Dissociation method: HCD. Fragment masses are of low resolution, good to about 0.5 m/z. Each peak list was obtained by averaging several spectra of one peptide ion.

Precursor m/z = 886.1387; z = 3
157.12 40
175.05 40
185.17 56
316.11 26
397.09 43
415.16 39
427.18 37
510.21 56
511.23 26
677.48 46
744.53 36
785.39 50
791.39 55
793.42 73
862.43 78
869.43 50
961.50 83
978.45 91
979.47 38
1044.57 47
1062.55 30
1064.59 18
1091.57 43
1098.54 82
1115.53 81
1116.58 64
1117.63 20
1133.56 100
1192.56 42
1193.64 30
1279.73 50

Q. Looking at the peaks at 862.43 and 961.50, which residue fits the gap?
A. The distance between the peaks is 99.07, which fits the residue mass of valine (V), 99.07.

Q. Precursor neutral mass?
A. Using (m/z − 1.00728) × 3, the mass is 2655.394 Da.

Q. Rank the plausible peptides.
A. {"ALELLHNAVTAPM(+15.99)STLNAIAVEAYK": "99%"}

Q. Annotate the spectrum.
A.
157.12	a2
185.17	b2
427.18	b4
510.21	y4
511.23	y4 M+1
677.48	b6
791.39	b7
793.42	y7
862.43	b8
961.50	b9
978.45	y9
979.47	y9 M+1
1044.57	b10-H2O
1062.55	b10
1091.57	y10
1115.53	y21²⁺
1133.56	b11
1192.56	y11
1193.64	y11 M+1
1279.73	y12

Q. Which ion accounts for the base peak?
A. Ion b11 is the peak at m/z 1133.56: the first 11 residues (ALELLHNAVTA), charge 1+.

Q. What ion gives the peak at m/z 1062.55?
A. m/z 1062.55 is b10: the first 10 residues (ALELLHNAVT), charge 1+.

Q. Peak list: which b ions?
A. b2, b4, b6, b7, b8, b9, b10 and b11.

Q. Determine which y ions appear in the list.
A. y4, y7, y9, y10, y11, y12 and y21.